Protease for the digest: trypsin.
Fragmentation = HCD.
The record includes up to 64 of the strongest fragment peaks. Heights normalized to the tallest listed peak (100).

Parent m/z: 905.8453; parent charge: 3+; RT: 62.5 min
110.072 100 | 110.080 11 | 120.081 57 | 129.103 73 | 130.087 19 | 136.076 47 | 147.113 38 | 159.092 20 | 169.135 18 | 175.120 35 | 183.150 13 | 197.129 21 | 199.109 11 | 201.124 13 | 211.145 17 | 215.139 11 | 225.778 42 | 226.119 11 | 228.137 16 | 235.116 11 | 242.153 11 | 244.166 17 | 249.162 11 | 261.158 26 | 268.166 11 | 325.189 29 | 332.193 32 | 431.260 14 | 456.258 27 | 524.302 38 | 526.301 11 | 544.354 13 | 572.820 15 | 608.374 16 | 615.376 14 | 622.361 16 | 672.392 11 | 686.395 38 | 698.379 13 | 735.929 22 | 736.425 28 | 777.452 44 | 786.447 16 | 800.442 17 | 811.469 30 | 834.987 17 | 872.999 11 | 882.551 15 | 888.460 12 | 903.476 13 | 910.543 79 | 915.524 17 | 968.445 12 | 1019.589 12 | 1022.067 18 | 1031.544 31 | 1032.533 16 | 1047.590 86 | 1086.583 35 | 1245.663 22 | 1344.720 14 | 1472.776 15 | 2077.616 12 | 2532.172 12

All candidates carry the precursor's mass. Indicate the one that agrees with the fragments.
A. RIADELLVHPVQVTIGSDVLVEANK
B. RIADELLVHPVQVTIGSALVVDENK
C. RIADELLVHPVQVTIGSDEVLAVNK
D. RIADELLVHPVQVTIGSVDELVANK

D, namely RIADELLVHPVQVTIGSVDELVANK. Count the b and y ions that match: 20 for A, 18 for B, 21 for C and 23 for D.

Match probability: 0.90
Assigned peaks:
110.072 → imm H
129.103 → y1-H2O
130.087 → y1-NH3
147.113 → y1
169.135 → internal-PV-CO
197.129 → internal-PV
201.124 → internal-VT
215.139 → internal-TI
261.158 → y2
325.189 → internal-PVQ
332.193 → y3
431.260 → y4
456.258 → b4
524.302 → b9++
544.354 → y5
572.820 → b10++
622.361 → b11++
686.395 → b12++
698.379 → b6
735.929 → b13++
736.425 → b13++ iso1
777.452 → b14-H2O++
786.447 → b14++
811.469 → b7
903.476 → y17++
910.543 → b8
1022.067 → b19++
1031.544 → y10
1047.590 → b9
1086.583 → b20++
1245.663 → y12
1344.720 → y13
1472.776 → y14